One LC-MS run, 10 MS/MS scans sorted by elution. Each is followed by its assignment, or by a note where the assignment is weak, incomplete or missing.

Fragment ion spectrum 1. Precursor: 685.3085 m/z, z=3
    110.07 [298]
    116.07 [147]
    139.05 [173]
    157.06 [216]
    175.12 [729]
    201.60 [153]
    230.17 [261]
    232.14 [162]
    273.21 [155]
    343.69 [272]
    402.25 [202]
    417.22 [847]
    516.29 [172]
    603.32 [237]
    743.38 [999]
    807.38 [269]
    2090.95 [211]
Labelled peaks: 175.12 -> y(1), 230.17 -> cleaved tag, 232.14 -> y(2), 273.21 -> a(1), 402.25 -> b(2), 417.22 -> y(4), 516.29 -> y(5), 603.32 -> y(6), 743.38 -> y(8)-CH4SO, 807.38 -> y(8)
Top candidate: (+229.16)-ATSS(+79.97)SSSSSGVGM(+15.99)SVGQGR
Reliability: 15%
Runners-up: (+229.16)-ATSSS(+79.97)SSSSGVGM(+15.99)SVGQGR (prob. 15%); (+229.16)-ATSSSS(+79.97)SSSGVGM(+15.99)SVGQGR (prob. 15%); (+229.16)-ATS(+79.97)SSSSSSGVGM(+15.99)SVGQGR (prob. 10%)
Positional isomers that this scan does not fully resolve.
Precursor neutral mass: 2052.904 Da

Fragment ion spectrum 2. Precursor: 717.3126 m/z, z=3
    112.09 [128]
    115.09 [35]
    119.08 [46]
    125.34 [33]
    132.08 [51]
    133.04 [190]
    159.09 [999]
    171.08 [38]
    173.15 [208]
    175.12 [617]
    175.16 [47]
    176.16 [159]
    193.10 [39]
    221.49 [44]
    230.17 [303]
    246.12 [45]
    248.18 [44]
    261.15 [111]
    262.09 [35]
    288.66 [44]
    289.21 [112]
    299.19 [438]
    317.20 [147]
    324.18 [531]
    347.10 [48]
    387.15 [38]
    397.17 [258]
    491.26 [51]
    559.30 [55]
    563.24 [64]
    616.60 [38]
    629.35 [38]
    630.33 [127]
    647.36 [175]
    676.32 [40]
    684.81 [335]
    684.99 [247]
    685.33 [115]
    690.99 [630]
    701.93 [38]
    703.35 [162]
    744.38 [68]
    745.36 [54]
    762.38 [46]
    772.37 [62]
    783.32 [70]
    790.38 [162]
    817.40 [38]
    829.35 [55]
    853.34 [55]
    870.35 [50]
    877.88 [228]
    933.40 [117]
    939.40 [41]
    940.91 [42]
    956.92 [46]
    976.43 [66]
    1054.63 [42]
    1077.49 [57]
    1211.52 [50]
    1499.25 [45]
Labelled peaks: 112.09 -> R-NH3 immonium, 133.04 -> C(cam) immonium, 159.09 -> W immonium, 175.12 -> y(1), 230.17 -> cleaved tag, 262.09 -> int(TC(+57.02)), 288.66 -> y(5)²⁺, 324.18 -> y(6)²⁺, 347.10 -> int(C(+57.02)AD), 387.15 -> int(PSSD), 397.17 -> b(1), 559.30 -> y(5)-NH3, 563.24 -> b(3)-H2O, 629.35 -> y(6)-H2O, 630.33 -> y(6)-NH3, 647.36 -> y(6), 685.33 -> b(5)-H3PO4, 744.38 -> y(7)-H2O, 745.36 -> y(7)-NH3, 762.38 -> y(7), 772.37 -> b(6)-H3PO4, 783.32 -> b(5), 870.35 -> b(6), 976.43 -> y(9)-NH3, 1077.49 -> y(10)-NH3
Top candidate: (+229.16)-S(+79.97)PSSDSWTC(+57.02)ADASTGRR
Reliability: 85%
Molecular formula: C80[13C]4H134N26[15N]O35PS
Mass error: +2.8 ppm
Precursor neutral mass: 2148.916 Da

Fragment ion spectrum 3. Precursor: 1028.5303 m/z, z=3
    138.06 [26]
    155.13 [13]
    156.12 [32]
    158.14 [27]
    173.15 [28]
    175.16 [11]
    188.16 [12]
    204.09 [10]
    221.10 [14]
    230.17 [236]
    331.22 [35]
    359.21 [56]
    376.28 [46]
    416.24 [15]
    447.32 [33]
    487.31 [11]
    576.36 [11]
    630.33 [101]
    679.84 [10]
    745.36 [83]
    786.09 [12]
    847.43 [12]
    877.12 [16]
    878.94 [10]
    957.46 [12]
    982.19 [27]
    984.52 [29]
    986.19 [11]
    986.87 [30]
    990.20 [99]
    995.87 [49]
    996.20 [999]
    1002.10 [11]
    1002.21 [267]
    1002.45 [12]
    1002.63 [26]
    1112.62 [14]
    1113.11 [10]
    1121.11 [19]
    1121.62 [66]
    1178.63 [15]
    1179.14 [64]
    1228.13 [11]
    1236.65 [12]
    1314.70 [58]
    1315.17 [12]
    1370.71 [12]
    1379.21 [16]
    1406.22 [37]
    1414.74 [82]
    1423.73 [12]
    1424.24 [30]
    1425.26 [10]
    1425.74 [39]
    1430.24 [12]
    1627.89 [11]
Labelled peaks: 230.17 -> cleaved tag, 331.22 -> a(1), 359.21 -> b(1), 376.28 -> y(1), 416.24 -> b(2), 447.32 -> y(2), 487.31 -> a(3), 576.36 -> y(3), 630.33 -> b(4), 679.84 -> b(10)²⁺, 745.36 -> b(5), 995.87 -> precursor-H3PO4³⁺, 1002.45 -> b(7), 1002.63 -> y(5)-H3PO4, 1178.63 -> y(17)-H3PO4²⁺
Top candidate: (+229.16)-EGVDDQESLRPSNQQAS(+79.97)K(+229.16)EAK(+229.16)
Reliability: 85%
Runners-up: (+229.16)-EGVDDQESLRPS(+79.97)NQQASK(+229.16)EAK(+229.16) (prob. 15%)
Positional isomers that this scan does not fully resolve.
Molecular formula: C117[13C]12H215N33[15N]3O48P
Mass error: +4.9 ppm
Precursor neutral mass: 3082.569 Da

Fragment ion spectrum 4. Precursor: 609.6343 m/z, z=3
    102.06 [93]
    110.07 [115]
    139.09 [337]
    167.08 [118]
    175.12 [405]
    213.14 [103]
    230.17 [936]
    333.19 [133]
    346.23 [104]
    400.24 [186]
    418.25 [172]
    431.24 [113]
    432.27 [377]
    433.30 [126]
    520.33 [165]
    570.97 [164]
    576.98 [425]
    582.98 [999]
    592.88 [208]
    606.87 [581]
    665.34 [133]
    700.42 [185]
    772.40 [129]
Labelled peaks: 102.06 -> E immonium, 175.12 -> y(1), 230.17 -> cleaved tag, 400.24 -> b(2)-H3PO4, 418.25 -> y(3), 576.98 -> precursor-H3PO4³⁺, 665.34 -> y(11)²⁺
Top candidate: (+229.16)-TS(+79.97)PQELSEEVSRR
Reliability: 65%
Runners-up: (+229.16)-TSPQELSEEVS(+79.97)RR (prob. 20%); (+229.16)-T(+79.97)SPQELSEEVSRR (prob. 5%)
Positional isomers that this scan does not fully resolve.
Precursor neutral mass: 1825.881 Da

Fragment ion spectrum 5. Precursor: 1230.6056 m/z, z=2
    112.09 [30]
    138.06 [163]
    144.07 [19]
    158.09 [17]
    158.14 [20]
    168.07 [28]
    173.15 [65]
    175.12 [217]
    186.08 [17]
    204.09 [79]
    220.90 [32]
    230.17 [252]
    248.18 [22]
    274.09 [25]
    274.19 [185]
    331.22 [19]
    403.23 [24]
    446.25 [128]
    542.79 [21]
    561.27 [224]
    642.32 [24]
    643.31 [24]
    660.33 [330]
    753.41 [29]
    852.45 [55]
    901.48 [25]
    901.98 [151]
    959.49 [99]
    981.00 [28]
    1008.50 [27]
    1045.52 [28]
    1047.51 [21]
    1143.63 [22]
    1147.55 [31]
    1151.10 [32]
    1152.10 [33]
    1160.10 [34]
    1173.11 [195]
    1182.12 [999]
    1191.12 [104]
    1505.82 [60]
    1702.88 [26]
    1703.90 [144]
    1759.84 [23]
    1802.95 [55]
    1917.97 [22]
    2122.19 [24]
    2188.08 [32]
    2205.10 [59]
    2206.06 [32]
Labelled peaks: 112.09 -> R-NH3 immonium, 158.09 -> y(1)-NH3, 175.12 -> y(1), 230.17 -> cleaved tag, 274.19 -> y(2), 331.22 -> b(1), 403.23 -> y(3), 446.25 -> b(2), 561.27 -> b(3), 643.31 -> y(5)-NH3, 901.48 -> y(14)-H3PO4²⁺, 959.49 -> y(8), 1147.55 -> y(10), 1702.88 -> b(12)-H3PO4
Top candidate: (+229.16)-TDDVS(+79.97)EK(+229.16)TSLADQEEVR
Reliability: 90%
Runners-up: (+229.16)-TDDVSEK(+229.16)TS(+79.97)LADQEEVR (prob. 5%)
Positional isomers that this scan does not fully resolve.
Molecular formula: C93[13C]8H169N24[15N]2O42P
Mass error: +5.4 ppm
Precursor neutral mass: 2459.197 Da

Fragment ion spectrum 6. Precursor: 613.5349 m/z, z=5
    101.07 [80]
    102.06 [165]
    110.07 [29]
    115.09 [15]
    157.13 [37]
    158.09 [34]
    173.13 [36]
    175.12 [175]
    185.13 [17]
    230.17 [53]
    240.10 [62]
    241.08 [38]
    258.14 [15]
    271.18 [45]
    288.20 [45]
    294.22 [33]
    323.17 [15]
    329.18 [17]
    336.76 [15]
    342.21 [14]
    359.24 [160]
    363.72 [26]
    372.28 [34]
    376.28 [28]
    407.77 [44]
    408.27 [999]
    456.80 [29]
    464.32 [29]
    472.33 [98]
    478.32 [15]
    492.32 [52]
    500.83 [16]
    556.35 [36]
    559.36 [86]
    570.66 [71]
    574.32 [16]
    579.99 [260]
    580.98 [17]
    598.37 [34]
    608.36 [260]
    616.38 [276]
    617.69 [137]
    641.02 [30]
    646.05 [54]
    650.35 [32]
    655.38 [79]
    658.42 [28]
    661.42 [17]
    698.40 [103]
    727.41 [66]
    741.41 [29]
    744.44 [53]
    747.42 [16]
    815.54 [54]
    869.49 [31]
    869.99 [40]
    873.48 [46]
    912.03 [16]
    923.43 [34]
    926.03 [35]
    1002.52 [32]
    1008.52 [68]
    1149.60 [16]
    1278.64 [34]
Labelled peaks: 101.07 -> Q immonium, 102.06 -> E immonium, 157.13 -> int(IA-CO), 158.09 -> y(1)-NH3, 175.12 -> y(1), 185.13 -> int(IA), 230.17 -> cleaved tag, 258.14 -> int(GSI), 271.18 -> y(2)-NH3, 288.20 -> y(2), 294.22 -> b(1)²⁺, 329.18 -> int(GSIA), 342.21 -> y(3)-NH3, 359.24 -> y(3), 363.72 -> y(7)-H2O²⁺, 408.27 -> b(3)²⁺, 456.80 -> b(4)²⁺, 472.33 -> y(4), 492.32 -> b(5)²⁺, 556.35 -> b(6)²⁺, 559.36 -> y(5), 598.37 -> y(6)-H2O, 616.38 -> y(6), 650.35 -> b(13)³⁺, 727.41 -> y(7)-NH3, 744.44 -> y(7), 815.54 -> b(3), 869.49 -> b(12)-H3PO4²⁺, 869.99 -> b(12)-H3PO4²⁺+i, 873.48 -> y(8), 926.03 -> b(13)-H3PO4²⁺, 1002.52 -> y(9)
Top candidate: (+229.16)-K(+229.16)LDPAQS(+79.97)ASRENLLEEQGSIALR
Reliability: 50%
Runners-up: (+229.16)-K(+229.16)LDPAQSAS(+79.97)RENLLEEQGSIALR (prob. 45%)
Positional isomers that this scan does not fully resolve.
Precursor neutral mass: 3062.638 Da

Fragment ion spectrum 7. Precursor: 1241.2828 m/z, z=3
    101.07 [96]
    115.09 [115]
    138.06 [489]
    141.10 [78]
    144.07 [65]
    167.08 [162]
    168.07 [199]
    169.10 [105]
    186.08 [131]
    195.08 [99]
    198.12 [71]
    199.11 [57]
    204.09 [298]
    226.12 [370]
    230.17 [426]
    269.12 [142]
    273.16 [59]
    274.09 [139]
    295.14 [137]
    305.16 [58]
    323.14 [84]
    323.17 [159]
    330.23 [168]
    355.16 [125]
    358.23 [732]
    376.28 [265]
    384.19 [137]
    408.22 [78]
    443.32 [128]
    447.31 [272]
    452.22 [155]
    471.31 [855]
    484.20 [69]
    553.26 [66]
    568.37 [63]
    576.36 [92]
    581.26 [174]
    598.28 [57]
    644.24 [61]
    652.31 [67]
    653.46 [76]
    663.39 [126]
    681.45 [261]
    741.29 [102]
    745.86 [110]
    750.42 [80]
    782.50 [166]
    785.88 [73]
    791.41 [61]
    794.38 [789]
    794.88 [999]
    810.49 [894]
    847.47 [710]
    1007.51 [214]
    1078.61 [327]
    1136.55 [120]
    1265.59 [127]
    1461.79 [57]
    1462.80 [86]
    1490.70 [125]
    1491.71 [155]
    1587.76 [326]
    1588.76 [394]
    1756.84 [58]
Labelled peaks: 101.07 -> Q immonium, 141.10 -> int(PA-CO), 169.10 -> int(PA), 198.12 -> int(PQ-CO), 199.11 -> int(PT), 226.12 -> int(PQ), 230.17 -> cleaved tag, 269.12 -> int(PGN), 323.17 -> int(PQP), 330.23 -> a(1), 355.16 -> int(PQE), 358.23 -> b(1), 376.28 -> y(1), 384.19 -> int(PTGQ), 443.32 -> a(2), 447.31 -> y(2), 452.22 -> int(PPQE), 471.31 -> b(2), 484.20 -> int(PQEE), 568.37 -> b(3), 576.36 -> y(3), 581.26 -> int(PPQEE), 644.24 -> int(PQEEC(+57.02)), 653.46 -> a(4), 663.39 -> y(4), 681.45 -> b(4), 741.29 -> int(PPQEEC(+57.02)), 745.86 -> y(11)²⁺, 750.42 -> y(5), 782.50 -> a(5), 785.88 -> y(12)-NH3²⁺, 794.38 -> y(12)²⁺, 794.88 -> y(12)²⁺+i, 810.49 -> b(5), 847.47 -> y(6), 1007.51 -> y(7), 1078.61 -> b(8), 1136.55 -> y(8), 1265.59 -> y(9), 1461.79 -> b(12), 1462.80 -> b(12)+i, 1490.70 -> y(11), 1491.71 -> y(11)+i, 1587.76 -> y(12), 1588.76 -> y(12)+i
Top candidate: (+229.16)-QLPLEPGNPTGQIS(+79.97)PQPAPPQEEC(+57.02)PSSEAK(+229.16)
Reliability: 95%
Molecular formula: C152[13C]8H256N39[15N]2O56PS
Mass error: +4.1 ppm
Precursor neutral mass: 3720.827 Da

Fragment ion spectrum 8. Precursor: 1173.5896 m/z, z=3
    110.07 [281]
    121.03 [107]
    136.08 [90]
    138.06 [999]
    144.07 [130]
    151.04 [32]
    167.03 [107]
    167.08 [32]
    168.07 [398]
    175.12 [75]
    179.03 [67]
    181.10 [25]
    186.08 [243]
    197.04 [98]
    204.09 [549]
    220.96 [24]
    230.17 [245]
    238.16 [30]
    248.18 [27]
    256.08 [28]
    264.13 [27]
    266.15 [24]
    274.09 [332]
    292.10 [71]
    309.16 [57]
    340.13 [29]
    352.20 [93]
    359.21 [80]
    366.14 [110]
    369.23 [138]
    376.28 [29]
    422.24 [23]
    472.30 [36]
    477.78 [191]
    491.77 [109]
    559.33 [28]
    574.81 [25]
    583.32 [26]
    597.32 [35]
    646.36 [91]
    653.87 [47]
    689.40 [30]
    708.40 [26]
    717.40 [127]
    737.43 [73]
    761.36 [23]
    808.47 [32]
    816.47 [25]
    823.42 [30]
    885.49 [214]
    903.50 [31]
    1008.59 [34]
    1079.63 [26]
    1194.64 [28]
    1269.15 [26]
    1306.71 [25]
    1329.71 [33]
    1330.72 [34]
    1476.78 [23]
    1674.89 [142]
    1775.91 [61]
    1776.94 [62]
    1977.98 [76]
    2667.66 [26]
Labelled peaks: 110.07 -> H immonium, 136.08 -> Y immonium, 175.12 -> y(1), 230.17 -> cleaved tag, 309.16 -> int(PPN), 340.13 -> int(HSD), 352.20 -> y(3)-NH3, 359.21 -> b(1), 369.23 -> y(3), 422.24 -> int(PPNL), 472.30 -> b(2), 559.33 -> b(3), 646.36 -> b(4), 689.40 -> a(5), 717.40 -> b(5), 737.43 -> y(7), 808.47 -> y(8), 816.47 -> b(6), 823.42 -> b(14)-H3PO4²⁺, 885.49 -> b(7)-H3PO4, 1008.59 -> y(10), 1079.63 -> y(11), 1306.71 -> b(11)-H3PO4, 1329.71 -> y(13), 1330.72 -> y(13)+i, 1476.78 -> y(14), 1674.89 -> y(16), 1977.98 -> y(19)
Top candidate: (+229.16)-ELSSAVS(+79.97)PPNLHSDTPTFSYASLAGPTIPPR
Reliability: 99%
Molecular formula: C151[13C]4H242N38[15N]O52P
Mass error: +3.9 ppm
Precursor neutral mass: 3517.747 Da

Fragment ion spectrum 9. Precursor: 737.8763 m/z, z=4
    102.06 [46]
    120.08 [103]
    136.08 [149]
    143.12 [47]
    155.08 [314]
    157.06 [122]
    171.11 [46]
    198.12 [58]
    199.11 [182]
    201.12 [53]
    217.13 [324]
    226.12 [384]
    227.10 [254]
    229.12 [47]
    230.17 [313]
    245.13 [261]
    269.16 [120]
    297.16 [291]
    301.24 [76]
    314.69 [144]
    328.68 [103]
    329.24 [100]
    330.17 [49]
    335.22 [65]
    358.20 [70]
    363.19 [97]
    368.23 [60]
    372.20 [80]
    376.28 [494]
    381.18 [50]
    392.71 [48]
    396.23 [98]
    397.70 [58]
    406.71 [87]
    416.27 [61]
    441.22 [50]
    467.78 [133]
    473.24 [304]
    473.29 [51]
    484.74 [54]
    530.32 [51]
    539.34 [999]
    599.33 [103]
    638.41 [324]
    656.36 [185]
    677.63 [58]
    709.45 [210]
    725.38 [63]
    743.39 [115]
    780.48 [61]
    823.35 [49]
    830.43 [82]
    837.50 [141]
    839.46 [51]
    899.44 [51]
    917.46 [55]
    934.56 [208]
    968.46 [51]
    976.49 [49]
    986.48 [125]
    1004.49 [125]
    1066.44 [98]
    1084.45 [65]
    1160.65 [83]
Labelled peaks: 102.06 -> E immonium, 120.08 -> F immonium, 136.08 -> Y immonium, 143.12 -> int(AV-CO), 155.08 -> int(PG), 171.11 -> int(AV), 199.11 -> int(TP), 201.12 -> int(LD-CO), 217.13 -> int(PF-CO), 226.12 -> int(PGA), 227.10 -> int(PE), 229.12 -> int(LD), 230.17 -> cleaved tag, 245.13 -> int(PF), 297.16 -> int(PGAA), 301.24 -> a(1), 329.24 -> b(1), 330.17 -> int(DLT), 376.28 -> y(1), 381.18 -> int(PEPG), 396.23 -> int(PGAAV), 416.27 -> b(2), 467.78 -> y(7)²⁺, 473.24 -> int(PFLD), 473.29 -> b(3), 530.32 -> b(4), 539.34 -> y(2), 599.33 -> b(5)-H3PO4, 638.41 -> y(3), 656.36 -> b(6)-H3PO4, 709.45 -> y(4), 743.39 -> b(7)-H3PO4, 780.48 -> y(5), 823.35 -> b(7)-H2O, 830.43 -> b(8)-H3PO4, 837.50 -> y(6), 917.46 -> b(9)-H3PO4, 934.56 -> y(7), 1004.49 -> b(10)-H3PO4, 1084.45 -> b(10)-H2O, 1160.65 -> y(9)
Top candidate: (+229.16)-VSGGS(+79.97)GSSSSPFLDLTPEPGAAVYK(+229.16)
Reliability: 98%
Molecular formula: C122[13C]8H205N28[15N]2O45P
Mass error: +4.7 ppm
Precursor neutral mass: 2947.476 Da

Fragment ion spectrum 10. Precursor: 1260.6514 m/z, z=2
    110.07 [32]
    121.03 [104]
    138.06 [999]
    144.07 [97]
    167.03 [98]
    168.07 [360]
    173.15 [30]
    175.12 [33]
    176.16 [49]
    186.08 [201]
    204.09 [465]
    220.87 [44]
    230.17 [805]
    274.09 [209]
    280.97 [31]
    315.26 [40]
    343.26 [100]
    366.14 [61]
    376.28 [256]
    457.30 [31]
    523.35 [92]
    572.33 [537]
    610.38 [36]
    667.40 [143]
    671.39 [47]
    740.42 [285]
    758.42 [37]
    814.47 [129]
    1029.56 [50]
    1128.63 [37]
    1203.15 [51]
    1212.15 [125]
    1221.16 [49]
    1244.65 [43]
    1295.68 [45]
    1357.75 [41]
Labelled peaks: 230.17 -> cleaved tag, 315.26 -> a(1), 343.26 -> b(1), 376.28 -> y(1), 457.30 -> b(3), 523.35 -> y(2), 572.33 -> b(4), 610.38 -> y(3), 667.40 -> y(4), 671.39 -> b(5), 740.42 -> b(6)-H3PO4, 814.47 -> y(5), 1029.56 -> y(7), 1128.63 -> y(8)
Top candidate: (+229.16)-LGGDVS(+79.97)PTQIDVSQFGSFK(+229.16)
Reliability: 70%
Runners-up: (+229.16)-LGGDVSPT(+79.97)QIDVSQFGSFK(+229.16) (prob. 30%)
Positional isomers that this scan does not fully resolve.
Precursor neutral mass: 2519.288 Da

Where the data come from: The sample under study is from Mus musculus. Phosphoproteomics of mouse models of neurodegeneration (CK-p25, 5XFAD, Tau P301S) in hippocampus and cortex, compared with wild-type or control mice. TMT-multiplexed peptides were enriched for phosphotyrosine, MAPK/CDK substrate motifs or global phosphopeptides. The sample: method: TMT labelled, phosphopeptide enrichment, LC-MS/MS. Proteolytic enzyme: trypsin. For these spectra the fragmentation method was HCD.